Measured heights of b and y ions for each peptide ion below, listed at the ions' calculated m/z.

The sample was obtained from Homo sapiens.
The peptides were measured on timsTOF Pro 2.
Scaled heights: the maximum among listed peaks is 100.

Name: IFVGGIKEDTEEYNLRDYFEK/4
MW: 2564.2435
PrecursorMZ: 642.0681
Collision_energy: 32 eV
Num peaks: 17
261.160 33 b(2)+
276.155 40 y(2)+
423.224 10 y(3)+
485.753 52 y(7)++
586.287 75 y(4)+
688.828 100 y(10)++
753.349 10 y(11)++
857.415 32 y(6)+
861.386 75 y(13)++
925.908 12 y(14)++
970.499 54 y(7)+
989.955 64 y(15)++
990.489 25 b(17)++
1084.542 9 y(8)+
1103.519 60 y(18)++
1247.605 52 y(9)+
1376.648 10 y(10)+

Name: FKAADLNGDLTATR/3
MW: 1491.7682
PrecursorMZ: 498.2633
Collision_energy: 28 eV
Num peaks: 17
276.167 25 y(2)+
276.171 15 b(2)+
347.204 33 y(3)+
347.208 37 b(3)+
418.245 4 b(4)+
448.251 100 y(4)+
466.727 6 b(9)++
533.272 16 b(5)+
561.336 36 y(5)+
609.312 10 b(12)++
646.356 11 b(6)+
676.362 14 y(6)+
733.384 13 y(7)+
760.399 13 b(7)+
817.420 12 b(8)+
847.427 18 y(8)+
932.447 12 b(9)+

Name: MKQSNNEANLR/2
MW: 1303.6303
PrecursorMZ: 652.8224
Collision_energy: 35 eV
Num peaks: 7
288.203 100 y(2)+
388.201 51 b(3)+
602.326 14 y(5)+
716.369 38 y(6)+
830.411 56 y(7)+
917.444 16 y(8)+
1045.502 18 y(9)+